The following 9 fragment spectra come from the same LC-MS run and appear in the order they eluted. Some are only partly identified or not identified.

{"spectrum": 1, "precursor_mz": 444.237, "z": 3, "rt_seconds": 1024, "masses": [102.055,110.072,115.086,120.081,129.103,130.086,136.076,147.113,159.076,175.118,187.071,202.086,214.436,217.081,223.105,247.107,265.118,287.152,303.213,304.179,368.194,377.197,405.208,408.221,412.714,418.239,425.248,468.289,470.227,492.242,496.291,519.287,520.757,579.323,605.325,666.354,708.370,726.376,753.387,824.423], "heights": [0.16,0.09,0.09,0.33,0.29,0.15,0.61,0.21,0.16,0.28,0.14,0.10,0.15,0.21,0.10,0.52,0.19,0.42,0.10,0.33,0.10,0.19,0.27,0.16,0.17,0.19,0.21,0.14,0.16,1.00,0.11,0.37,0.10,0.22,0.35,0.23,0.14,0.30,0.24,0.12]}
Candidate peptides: unknown

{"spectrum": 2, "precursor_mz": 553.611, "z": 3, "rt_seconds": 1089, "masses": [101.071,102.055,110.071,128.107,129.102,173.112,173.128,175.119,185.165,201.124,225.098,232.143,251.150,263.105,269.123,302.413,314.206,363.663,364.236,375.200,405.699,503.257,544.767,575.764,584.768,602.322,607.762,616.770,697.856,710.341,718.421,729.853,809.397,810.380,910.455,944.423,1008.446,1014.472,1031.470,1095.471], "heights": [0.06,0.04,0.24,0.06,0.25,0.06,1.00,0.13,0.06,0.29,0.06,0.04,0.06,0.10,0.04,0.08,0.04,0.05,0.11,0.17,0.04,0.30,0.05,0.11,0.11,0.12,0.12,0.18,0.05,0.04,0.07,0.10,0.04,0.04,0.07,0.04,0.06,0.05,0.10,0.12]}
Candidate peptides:
#1 TVILHSGSDM[+15.9949]VQAER (99%)
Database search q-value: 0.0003
Fragment ions: 101.071 (Q immonium); 102.055 (E immonium); 110.071 (H immonium); 173.128 (a2); 175.119 (y1); 201.124 (b2); 225.098 (internal-HS); 251.150 (internal-LH); 314.206 (b3); 364.236 (internal-ILH); 375.200 (y3); 503.257 (y4); 584.768 (y11-CH4SO 2+); 602.322 (y5); 607.762 (y11-H2O 2+); 616.770 (y11 2+); 697.856 (y13-CH4SO 2+); 729.853 (y13 2+); 910.455 (b9); 1008.446 (y9); 1031.470 (y10-CH4SO); 1095.471 (y10)

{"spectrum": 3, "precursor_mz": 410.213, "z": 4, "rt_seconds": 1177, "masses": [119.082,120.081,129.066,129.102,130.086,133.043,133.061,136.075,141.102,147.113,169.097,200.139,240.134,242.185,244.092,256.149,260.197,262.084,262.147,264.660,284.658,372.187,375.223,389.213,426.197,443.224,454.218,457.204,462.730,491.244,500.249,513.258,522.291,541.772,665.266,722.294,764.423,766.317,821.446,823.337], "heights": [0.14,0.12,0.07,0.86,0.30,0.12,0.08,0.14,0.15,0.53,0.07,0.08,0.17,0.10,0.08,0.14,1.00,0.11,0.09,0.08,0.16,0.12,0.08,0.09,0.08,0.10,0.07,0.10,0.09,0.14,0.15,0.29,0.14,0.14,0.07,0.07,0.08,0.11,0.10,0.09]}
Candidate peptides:
#1 [+57.0215]-AKDQLTC[+57.0215]NKFDLK (25%)
#2 AKDQLTC[+57.0215]NK[+57.0215]FDLK (20%)
#3 AK[+57.0215]DQLTC[+57.0215]NKFDLK (20%)
#4 none of these (35%)
Fragment ions (best match): 129.066 (b1); 129.102 (y1-H2O); 130.086 (y1-NH3); 133.043 (C(cam) immonium); 147.113 (y1); 240.134 (b2-NH3); 242.185 (y2-H2O); 244.092 (internal-DQ); 260.197 (y2); 262.084 (internal-TC[+57.0215]); 372.187 (b3); 375.223 (y3); 454.218 (y7-NH3 2+); 462.730 (y7 2+); 500.249 (b4); 513.258 (y8 2+); 522.291 (y4); 764.423 (y6)

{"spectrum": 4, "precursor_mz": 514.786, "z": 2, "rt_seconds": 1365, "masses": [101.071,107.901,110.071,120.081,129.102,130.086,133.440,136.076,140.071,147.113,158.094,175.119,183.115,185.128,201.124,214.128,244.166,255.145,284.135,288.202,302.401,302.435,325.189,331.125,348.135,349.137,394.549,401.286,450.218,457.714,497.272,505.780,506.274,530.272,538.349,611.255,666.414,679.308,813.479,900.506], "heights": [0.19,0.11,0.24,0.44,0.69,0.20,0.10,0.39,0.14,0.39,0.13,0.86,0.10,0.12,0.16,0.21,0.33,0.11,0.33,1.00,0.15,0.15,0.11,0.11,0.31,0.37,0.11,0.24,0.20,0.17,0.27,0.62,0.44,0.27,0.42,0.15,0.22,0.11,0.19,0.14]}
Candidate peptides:
#1 QSFQHLLR (99%)
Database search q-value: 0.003
Fragment ions: 101.071 (a1); 110.071 (H immonium); 120.081 (F immonium); 158.094 (y1-NH3); 175.119 (y1); 288.202 (y2); 325.189 (y5-NH3 2+); 401.286 (y3); 505.780 (parent-H2O 2+); 506.274 (parent-NH3 2+); 538.349 (y4); 611.255 (b5-NH3); 666.414 (y5); 813.479 (y6); 900.506 (y7)

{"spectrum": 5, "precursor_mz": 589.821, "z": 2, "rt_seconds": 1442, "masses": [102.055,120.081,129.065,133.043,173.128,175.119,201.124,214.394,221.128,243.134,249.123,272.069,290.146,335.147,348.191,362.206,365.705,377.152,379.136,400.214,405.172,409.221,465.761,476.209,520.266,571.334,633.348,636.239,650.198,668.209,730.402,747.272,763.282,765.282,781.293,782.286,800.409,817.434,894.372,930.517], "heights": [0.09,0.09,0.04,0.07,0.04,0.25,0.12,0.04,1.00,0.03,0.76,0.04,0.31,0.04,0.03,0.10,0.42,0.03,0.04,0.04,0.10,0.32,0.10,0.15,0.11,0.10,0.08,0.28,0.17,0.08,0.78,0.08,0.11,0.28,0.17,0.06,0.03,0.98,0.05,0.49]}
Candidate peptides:
#1 TFISPIK[+57.0215]C[+57.0215]R (90%)
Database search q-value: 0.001
Fragment ions: 120.081 (F immonium); 133.043 (C(cam) immonium); 173.128 (internal-IS-CO); 175.119 (y1); 201.124 (internal-IS); 221.128 (a2); 249.123 (b2); 335.147 (y2); 348.191 (internal-FIS); 362.206 (b3); 365.705 (y5 2+); 400.214 (y6-H2O 2+); 409.221 (y6 2+); 465.761 (y7 2+); 520.266 (y3); 633.348 (y4); 730.402 (y5); 800.409 (y6-NH3); 817.434 (y6); 930.517 (y7)

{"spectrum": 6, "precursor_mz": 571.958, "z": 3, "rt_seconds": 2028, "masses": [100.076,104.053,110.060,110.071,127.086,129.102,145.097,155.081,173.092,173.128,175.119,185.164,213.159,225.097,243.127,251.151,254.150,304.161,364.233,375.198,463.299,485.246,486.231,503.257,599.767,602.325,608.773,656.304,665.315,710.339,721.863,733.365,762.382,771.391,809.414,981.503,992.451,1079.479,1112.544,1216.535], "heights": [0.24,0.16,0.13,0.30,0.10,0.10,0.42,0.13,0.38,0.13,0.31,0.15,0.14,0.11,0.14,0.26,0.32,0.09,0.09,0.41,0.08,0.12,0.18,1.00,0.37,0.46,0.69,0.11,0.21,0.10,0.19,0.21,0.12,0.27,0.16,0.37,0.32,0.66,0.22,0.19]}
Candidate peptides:
#1 ATVILHSGSDMVQAER (99%)
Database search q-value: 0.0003
Fragment ions: 104.053 (M immonium); 110.071 (H immonium); 145.097 (a2); 155.081 (b2-H2O); 173.092 (b2); 175.119 (y1); 185.164 (internal-VI-CO); 213.159 (internal-VI); 225.097 (internal-HS); 243.127 (y4-H2O 2+); 251.151 (internal-LH); 254.150 (b3-H2O); 304.161 (y2); 364.233 (internal-ILH); 375.198 (y3); 463.299 (internal-VILH); 485.246 (y4-H2O); 486.231 (y4-NH3); 503.257 (y4); 599.767 (y11-H2O 2+); 602.325 (y5); 608.773 (y11 2+); 656.304 (y12-H2O 2+); 665.315 (y12 2+); 721.863 (y13 2+); 733.365 (y6); 762.382 (y14-H2O 2+); 771.391 (y14 2+); 981.503 (b10); 992.451 (y9); 1079.479 (y10); 1112.544 (b11); 1216.535 (y11)

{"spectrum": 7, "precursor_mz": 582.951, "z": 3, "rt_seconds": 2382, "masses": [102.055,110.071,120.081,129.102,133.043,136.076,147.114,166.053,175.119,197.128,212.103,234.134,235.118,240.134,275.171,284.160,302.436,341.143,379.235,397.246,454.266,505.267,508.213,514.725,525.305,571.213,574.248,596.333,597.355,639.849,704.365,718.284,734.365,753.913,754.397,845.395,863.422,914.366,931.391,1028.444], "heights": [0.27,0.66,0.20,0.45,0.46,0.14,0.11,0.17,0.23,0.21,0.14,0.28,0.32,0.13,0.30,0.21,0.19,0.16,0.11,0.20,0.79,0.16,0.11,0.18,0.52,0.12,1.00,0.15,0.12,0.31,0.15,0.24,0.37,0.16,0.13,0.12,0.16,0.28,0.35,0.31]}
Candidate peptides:
#1 [+26.0157]-LGSLGAAC[+57.0215]EQTQTEGAK (90%)
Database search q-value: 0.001
Fragment ions: 102.055 (E immonium); 129.102 (y1-H2O); 133.043 (C(cam) immonium); 147.114 (y1); 197.128 (b2); 275.171 (y3); 284.160 (b3); 379.235 (b4-H2O); 397.246 (b4); 454.266 (b5); 505.267 (y5); 525.305 (b6); 596.333 (b7); 734.365 (y7); 845.395 (y8-NH3)

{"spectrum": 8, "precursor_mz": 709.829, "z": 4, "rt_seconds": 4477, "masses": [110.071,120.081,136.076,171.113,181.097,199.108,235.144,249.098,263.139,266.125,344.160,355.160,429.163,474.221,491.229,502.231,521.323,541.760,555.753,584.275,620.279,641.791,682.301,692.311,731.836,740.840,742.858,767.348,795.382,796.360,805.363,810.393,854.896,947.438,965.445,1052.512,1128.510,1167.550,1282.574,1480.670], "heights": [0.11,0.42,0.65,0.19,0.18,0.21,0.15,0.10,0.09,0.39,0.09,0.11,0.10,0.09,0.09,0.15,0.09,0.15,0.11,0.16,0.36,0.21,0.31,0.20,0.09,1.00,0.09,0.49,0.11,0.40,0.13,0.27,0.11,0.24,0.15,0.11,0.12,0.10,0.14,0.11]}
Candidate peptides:
#1 HQPQEFPTYVEPTN[+0.9840]DEIC[+57.0215]EAFRK (99%)
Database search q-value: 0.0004
Fragment ions: 110.071 (H immonium); 120.081 (F immonium); 136.076 (Y immonium); 171.113 (internal-PT-CO); 181.097 (internal-PT-H2O); 199.108 (internal-PT); 235.144 (internal-YV-CO); 249.098 (b2-NH3); 263.139 (internal-YV); 266.125 (b2); 355.160 (internal-PQE); 429.163 (internal-PTN[+0.9840]D); 474.221 (b8-H2O 2+); 502.231 (internal-PQEF); 521.323 (y4); 555.753 (b9-H2O 2+); 584.275 (y9 2+); 620.279 (b5); 641.791 (y10 2+); 692.311 (y11 2+); 731.836 (y12-H2O 2+); 740.840 (y12 2+); 767.348 (b6); 796.360 (y13-H2O 2+); 805.363 (y13 2+); 810.393 (y6); 854.896 (y14 2+); 947.438 (b8-H2O); 965.445 (b8); 1052.512 (y8); 1128.510 (b9); 1167.550 (y9); 1282.574 (y10); 1480.670 (y12)

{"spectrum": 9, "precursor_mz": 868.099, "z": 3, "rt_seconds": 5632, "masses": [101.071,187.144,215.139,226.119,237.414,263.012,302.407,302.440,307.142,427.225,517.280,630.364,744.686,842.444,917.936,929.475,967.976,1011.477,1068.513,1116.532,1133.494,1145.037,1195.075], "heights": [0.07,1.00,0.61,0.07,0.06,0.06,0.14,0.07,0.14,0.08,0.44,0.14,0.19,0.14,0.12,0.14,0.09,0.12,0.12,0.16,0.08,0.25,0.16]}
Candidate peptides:
#1 TIVGPNSVQC[+57.0215]YHFGLSPDLPIC[+57.0215]K (90%)
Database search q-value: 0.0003
Fragment ions: 101.071 (Q immonium); 187.144 (a2); 215.139 (b2); 307.142 (y2); 517.280 (y4); 630.364 (y5); 842.444 (y7); 917.936 (y15 2+); 929.475 (y8); 1116.532 (y19 2+); 1145.037 (y20 2+)

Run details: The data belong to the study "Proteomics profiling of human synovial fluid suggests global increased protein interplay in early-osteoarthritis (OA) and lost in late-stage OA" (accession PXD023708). Biological source: Homo sapiens. Experimental condition: material: synovial fluid; clinical group: knee osteoarthritis. The sample was digested using trypsin. Setup: Q Exactive HF-X, HCD.